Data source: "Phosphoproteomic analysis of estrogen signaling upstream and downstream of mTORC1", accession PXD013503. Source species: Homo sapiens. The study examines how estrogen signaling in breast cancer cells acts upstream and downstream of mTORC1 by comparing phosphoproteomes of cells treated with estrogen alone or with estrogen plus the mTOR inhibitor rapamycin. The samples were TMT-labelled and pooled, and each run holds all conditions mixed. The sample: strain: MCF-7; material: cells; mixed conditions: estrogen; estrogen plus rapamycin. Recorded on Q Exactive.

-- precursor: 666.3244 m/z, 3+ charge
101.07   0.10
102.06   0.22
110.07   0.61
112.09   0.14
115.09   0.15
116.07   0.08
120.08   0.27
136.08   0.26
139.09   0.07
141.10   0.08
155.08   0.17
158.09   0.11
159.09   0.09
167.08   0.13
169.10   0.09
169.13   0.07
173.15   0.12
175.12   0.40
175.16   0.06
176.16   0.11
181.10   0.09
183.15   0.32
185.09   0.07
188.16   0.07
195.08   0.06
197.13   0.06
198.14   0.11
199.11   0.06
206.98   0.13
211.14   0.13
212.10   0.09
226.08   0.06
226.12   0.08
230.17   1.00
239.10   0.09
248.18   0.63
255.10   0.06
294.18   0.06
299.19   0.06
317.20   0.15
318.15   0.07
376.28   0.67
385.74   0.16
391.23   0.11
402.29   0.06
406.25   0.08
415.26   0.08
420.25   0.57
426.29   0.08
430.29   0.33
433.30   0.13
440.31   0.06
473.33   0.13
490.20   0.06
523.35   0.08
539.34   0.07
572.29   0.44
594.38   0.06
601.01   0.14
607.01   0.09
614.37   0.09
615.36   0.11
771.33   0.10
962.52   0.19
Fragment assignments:
175.12  y1
572.29  y4
317.20  b1
430.29  b2
614.37  b4
385.74  b5²⁺
158.09  y1-NH3
962.52  y8-H3PO4
420.25  b6-H3PO4²⁺
402.29  a2
112.09  immonium R-NH3
159.09  immonium W
230.17  cleaved tag
Matches:
  [+229.1629]-SLPSRS[+79.9663]PPIT[+79.9663]PNWR | 0.99
Formula: C80[13C]4H136N23[15N]O28P2 | Calculated mass: 1995.9536 Da | Bond coverage: 6 of 13 | Protein match: Tyrosine-protein phosphatase non-receptor type 3 (PTPN3, P26045) | Protein positions: 367-380 | Taxon: Homo sapiens | Neutral mass: 1995.951 Da